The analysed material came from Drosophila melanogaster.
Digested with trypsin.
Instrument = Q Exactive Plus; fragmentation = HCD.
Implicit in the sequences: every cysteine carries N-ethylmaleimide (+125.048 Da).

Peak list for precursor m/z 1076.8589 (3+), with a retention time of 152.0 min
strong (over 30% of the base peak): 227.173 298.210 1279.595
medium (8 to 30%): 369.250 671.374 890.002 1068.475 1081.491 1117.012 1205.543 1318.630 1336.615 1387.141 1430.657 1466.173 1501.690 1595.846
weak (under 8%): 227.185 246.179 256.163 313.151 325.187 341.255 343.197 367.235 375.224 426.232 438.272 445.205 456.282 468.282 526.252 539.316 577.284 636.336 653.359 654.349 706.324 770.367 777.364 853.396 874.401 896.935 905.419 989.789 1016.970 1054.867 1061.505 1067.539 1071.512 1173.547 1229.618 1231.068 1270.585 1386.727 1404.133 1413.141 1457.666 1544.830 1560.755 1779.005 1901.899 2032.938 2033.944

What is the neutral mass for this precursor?
3227.555 Da = 3 × (m/z − 1.00728).

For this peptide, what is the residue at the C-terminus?
That is lysine (K).

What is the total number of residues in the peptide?
It has 28 residues.

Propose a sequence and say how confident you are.
ILAASTNPDLAEMCLELLHYQAESDEVK, probability 0.99

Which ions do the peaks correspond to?
246.179	y2
375.224	y3
577.284	y5
706.324	y6
777.364	y7
905.419	y8
1205.543	y10
1318.630	y11
1560.755	y13
1901.899	y15
2032.938	y16
1016.970	y16(2+)
1081.491	y17(2+)
1117.012	y18(2+)
1173.547	y19(2+)
1231.068	y20(2+)
1279.595	y21(2+)
1336.615	y22(2+)
1387.141	y23(2+)
1430.657	y24(2+)
1466.173	y25(2+)
1501.690	y26(2+)
227.173	b2
298.210	b3
369.250	b4
456.282	b5
671.374	b7
1270.585	y21-H2O(2+)
1457.666	y25-NH3(2+)
438.272	b5-H2O
539.316	b6-H2O
653.359	b7-H2O
654.349	b7-NH3
341.255	a4
313.151	int. TNP
343.197	int. LAAS
526.252	int. PDLAE
2033.944	y16+i

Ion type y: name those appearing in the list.
y2, y3, y5, y6, y7, y8, y10, y11, y13, y15, y16, y17, y18, y19, y20, y21, y22, y23, y24, y25 and y26.

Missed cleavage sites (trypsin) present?
Zero.